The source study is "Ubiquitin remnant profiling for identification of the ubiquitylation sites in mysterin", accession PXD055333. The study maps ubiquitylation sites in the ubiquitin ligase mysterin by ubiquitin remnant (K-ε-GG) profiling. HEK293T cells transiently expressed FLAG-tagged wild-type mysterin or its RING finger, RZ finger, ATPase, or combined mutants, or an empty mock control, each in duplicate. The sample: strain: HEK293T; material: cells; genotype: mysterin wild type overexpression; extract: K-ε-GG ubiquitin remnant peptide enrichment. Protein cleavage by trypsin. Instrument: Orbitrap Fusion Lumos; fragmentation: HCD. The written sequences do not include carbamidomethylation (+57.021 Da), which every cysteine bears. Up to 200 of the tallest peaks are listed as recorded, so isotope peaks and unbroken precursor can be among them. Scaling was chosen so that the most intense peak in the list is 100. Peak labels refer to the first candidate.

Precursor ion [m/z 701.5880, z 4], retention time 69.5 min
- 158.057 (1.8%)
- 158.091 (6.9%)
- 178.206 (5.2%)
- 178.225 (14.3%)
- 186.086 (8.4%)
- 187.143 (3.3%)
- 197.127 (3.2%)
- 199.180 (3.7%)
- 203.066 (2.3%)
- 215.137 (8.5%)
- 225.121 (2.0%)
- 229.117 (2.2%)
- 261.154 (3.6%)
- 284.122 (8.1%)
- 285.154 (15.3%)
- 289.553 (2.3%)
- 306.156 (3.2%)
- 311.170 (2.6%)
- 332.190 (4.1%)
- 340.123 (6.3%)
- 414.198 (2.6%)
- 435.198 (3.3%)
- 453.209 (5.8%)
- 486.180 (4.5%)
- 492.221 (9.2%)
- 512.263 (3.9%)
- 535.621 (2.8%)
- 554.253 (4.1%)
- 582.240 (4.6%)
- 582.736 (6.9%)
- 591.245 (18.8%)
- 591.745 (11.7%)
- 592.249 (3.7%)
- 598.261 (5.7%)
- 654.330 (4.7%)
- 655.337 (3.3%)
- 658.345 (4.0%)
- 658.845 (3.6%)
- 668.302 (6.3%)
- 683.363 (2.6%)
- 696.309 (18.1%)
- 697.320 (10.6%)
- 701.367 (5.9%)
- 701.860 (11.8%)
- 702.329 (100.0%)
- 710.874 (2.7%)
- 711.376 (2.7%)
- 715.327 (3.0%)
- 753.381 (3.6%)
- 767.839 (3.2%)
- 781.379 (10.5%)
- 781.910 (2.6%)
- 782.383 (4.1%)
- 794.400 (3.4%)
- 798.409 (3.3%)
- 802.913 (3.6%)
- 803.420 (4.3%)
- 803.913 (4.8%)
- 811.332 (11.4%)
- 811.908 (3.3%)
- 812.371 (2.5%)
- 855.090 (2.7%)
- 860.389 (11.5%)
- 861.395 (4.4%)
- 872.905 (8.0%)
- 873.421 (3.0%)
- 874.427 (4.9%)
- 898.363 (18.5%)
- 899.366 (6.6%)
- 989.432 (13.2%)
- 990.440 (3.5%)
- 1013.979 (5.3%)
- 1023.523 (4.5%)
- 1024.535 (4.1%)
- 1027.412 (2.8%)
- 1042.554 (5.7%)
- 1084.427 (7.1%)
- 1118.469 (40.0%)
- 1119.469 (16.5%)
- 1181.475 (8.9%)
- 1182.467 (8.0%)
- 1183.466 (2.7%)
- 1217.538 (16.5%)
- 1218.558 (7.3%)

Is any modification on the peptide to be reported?
Affirmative: a diglycine remnant of ubiquitin on K8.

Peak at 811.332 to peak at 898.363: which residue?
The gap amounts to 87.031; the matching residue is serine (S) at residue mass 87.032.

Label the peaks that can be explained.
261.154 (y2); 332.190 (y3); 492.221 (y4); 696.309 (y6); 811.332 (y7); 898.363 (y8); 1027.412 (y9); 1084.427 (y10); 1181.475 (y11); 591.245 (y11^2); 203.066 (b2); 340.123 (b3); 453.209 (b4); 554.253 (b5); 668.302 (b6); 781.379 (b7); 1023.523 (b8); 512.263 (b8^2); 654.330 (b11^2); 710.874 (b12^2); 811.908 (b14^2); 582.240 (y11-H2O^2); 582.736 (y11-NH3^2); 435.198 (b4-H2O); 802.913 (b14-H2O^2); 803.420 (b14-NH3^2); 753.381 (a7); 158.091 (int AN-CO); 186.086 (int AN); 187.143 (int IT-CO); 197.127 (int IT-H2O); 215.137 (int IT); 284.122 (int PGE); 285.154 (int GLN); 486.180 (int PGESD); 591.745 (y11^2 iso1); 592.249 (y11^2 iso2); 711.376 (b12^2 iso1); 782.383 (b7 iso1); 899.366 (y8 iso1); 1024.535 (b8 iso1)

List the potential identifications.
DSHITNLK(gg)GLNLTTPGESDGFCANK 0.99

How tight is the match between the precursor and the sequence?
By calculation the m/z is 701.5883, which means an error of -0.5 ppm.

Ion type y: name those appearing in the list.
y2, y3, y4, y6, y7, y8, y9, y10 and y11.